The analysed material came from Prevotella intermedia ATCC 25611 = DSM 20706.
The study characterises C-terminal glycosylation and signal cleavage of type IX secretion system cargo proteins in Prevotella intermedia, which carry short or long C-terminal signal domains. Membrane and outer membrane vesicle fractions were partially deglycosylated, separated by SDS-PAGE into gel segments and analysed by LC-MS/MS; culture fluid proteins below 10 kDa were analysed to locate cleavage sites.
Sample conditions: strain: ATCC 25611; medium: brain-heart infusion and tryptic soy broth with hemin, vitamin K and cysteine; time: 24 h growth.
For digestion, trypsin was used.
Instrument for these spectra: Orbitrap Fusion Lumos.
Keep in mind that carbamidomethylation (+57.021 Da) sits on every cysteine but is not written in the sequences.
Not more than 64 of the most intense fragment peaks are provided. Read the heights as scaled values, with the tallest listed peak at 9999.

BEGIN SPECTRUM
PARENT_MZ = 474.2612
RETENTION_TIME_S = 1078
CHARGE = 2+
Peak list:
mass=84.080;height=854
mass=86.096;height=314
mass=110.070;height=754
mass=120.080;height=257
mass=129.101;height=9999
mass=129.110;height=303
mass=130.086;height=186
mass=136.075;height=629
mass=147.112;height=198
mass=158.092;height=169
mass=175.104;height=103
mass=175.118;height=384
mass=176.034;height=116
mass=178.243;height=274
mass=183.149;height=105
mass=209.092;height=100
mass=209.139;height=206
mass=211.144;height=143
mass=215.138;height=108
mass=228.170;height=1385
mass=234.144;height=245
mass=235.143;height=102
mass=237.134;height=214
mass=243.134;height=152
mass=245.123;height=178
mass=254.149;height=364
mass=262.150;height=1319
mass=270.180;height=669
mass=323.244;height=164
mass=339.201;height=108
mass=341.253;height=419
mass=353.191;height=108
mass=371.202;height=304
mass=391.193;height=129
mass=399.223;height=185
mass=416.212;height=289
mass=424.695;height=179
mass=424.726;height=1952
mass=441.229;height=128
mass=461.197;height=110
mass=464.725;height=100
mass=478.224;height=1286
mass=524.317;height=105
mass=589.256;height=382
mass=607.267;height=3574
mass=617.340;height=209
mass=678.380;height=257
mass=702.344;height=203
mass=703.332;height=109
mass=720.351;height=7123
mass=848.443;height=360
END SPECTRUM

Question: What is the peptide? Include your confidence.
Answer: VKIESESR
Estimated probability: 99%

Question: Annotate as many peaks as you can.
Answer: 84.080 K-NH3 immonium | 86.096 L/I immonium | 158.092 y1-NH3+ | 175.118 y1+ | 211.144 b2-NH3+ | 215.138 int(IE-CO) | 228.170 b2+ | 243.134 int(IE) | 245.123 y2-NH3+ | 262.150 y2+ | 323.244 b3-H2O+ | 341.253 b3+ | 391.193 y3+ | 416.212 y7-NH3++ | 424.726 y7++ | 461.197 y4-NH3+ | 478.224 y4+ | 589.256 y5-H2O+ | 607.267 y5+ | 702.344 y6-H2O+ | 720.351 y6+ | 848.443 y7+

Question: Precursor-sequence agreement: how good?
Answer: m/z calculated: 474.2615. Resulting error: -0.5 ppm.